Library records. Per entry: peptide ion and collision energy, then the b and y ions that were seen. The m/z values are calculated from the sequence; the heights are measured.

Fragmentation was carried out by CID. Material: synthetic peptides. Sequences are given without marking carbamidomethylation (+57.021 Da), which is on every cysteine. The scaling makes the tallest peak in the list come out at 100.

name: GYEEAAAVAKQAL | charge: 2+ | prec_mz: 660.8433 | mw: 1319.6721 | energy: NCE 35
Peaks
- peak 203.139 2 (y2+)
- peak 331.198 4 (y3+)
- peak 459.293 14 (y4+)
- peak 479.177 1 (b4+)
- peak 495.748 2 (b10++)
- peak 530.330 20 (y5+)
- peak 550.214 4 (b5+)
- peak 559.777 28 (b11++)
- peak 595.296 100 (b12++)
- peak 621.251 5 (b6+)
- peak 629.398 10 (y6+)
- peak 632.333 3 (y12++)
- peak 692.289 8 (b7+)
- peak 700.435 7 (y7+)
- peak 771.472 4 (y8+)
- peak 791.357 18 (b8+)
- peak 842.509 2 (y9+)
- peak 862.394 18 (b9+)
- peak 971.552 1 (y10+)
- peak 990.489 8 (b10+)
- peak 1100.595 1 (y11+)
- peak 1118.548 14 (b11+)
- peak 1189.585 3 (b12+)

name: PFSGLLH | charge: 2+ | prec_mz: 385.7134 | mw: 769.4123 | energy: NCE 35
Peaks
- peak 156.077 30 (y1+)
- peak 245.128 32 (b2+)
- peak 269.161 5 (y2+)
- peak 332.160 8 (b3+)
- peak 337.187 1 (y6++)
- peak 439.266 9 (y4+)
- peak 502.266 7 (b5+)
- peak 526.298 100 (y5+)
- peak 615.350 13 (b6+)
- peak 673.367 23 (y6+)

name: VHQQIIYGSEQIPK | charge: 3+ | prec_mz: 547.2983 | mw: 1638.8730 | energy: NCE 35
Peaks
- peak 244.166 29 (y2+)
- peak 303.672 11 (b5++)
- peak 351.195 8 (y6++)
- peak 357.250 15 (y3+)
- peak 360.214 27 (b6++)
- peak 379.706 9 (y7++)
- peak 441.745 49 (b7++)
- peak 461.237 40 (y8++)
- peak 470.256 11 (b8++)
- peak 485.308 13 (y4+)
- peak 493.252 8 (b4+)
- peak 513.772 4 (b9++)
- peak 517.779 15 (y9++)
- peak 574.322 3 (y10++)
- peak 578.293 8 (b10++)
- peak 606.336 25 (b5+)
- peak 614.351 17 (y5+)
- peak 642.323 21 (b11++)
- peak 698.865 100 (b12++)
- peak 701.383 12 (y6+)
- peak 702.380 12 (y12++)
- peak 719.420 27 (b6+)
- peak 747.391 13 (b13++)
- peak 758.404 37 (y7+)
- peak 882.483 7 (b7+)
- peak 921.468 27 (y8+)
- peak 939.505 1 (b8+)
- peak 1034.552 3 (y9+)

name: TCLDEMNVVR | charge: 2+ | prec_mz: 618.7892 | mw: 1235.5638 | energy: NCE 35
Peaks
- peak 175.119 2 (y1+)
- peak 262.086 33 (b2+)
- peak 274.187 16 (y2+)
- peak 373.256 12 (y3+)
- peak 374.195 4 (y6++)
- peak 375.170 15 (b3+)
- peak 487.299 31 (y4+)
- peak 488.250 10 (y8++)
- peak 490.197 16 (b4+)
- peak 568.265 13 (y9++)
- peak 747.382 23 (y6+)
- peak 750.280 7 (b6+)
- peak 862.409 72 (y7+)
- peak 864.323 7 (b7+)
- peak 963.391 10 (b8+)
- peak 975.493 100 (y8+)
- peak 1062.459 8 (b9+)

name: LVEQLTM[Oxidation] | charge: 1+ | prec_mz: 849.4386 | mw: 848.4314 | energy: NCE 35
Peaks
- peak 267.101 10 (y2+)
- peak 342.202 5 (b3+)
- peak 380.185 16 (y3+)
- peak 470.261 29 (b4+)
- peak 508.244 27 (y4+)
- peak 583.345 100 (b5+)
- peak 637.286 25 (y5+)
- peak 684.393 73 (b6+)
- peak 736.355 6 (y6+)

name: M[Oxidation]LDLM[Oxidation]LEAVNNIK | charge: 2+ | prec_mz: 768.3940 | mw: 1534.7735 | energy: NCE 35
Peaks
- peak 260.197 5 (y2+)
- peak 261.127 22 (b2+)
- peak 374.240 12 (y3+)
- peak 376.154 28 (b3+)
- peak 488.283 100 (y4+)
- peak 489.238 41 (b4+)
- peak 580.821 3 (y10++)
- peak 587.351 49 (y5+)
- peak 636.273 41 (b5+)
- peak 638.334 5 (y11++)
- peak 658.388 90 (y6+)
- peak 694.876 2 (y12++)
- peak 749.357 38 (b6+)
- peak 787.431 67 (y7+)
- peak 878.400 42 (b7+)
- peak 900.515 80 (y8+)
- peak 949.437 26 (b8+)
- peak 1047.550 79 (y9+)
- peak 1048.505 87 (b9+)
- peak 1160.634 37 (y10+)
- peak 1162.548 11 (b10+)
- peak 1275.661 46 (y11+)
- peak 1276.591 30 (b11+)
- peak 1388.745 2 (y12+)
- peak 1389.675 19 (b12+)

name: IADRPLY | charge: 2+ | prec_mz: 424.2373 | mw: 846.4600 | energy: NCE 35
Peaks
- peak 182.081 18 (y1+)
- peak 185.128 30 (b2+)
- peak 300.155 4 (b3+)
- peak 333.700 10 (b6++)
- peak 367.695 2 (y6++)
- peak 392.218 8 (y3+)
- peak 456.257 8 (b4+)
- peak 548.319 6 (y4+)
- peak 553.309 2 (b5+)
- peak 663.346 100 (y5+)
- peak 666.393 37 (b6+)
- peak 734.383 40 (y6+)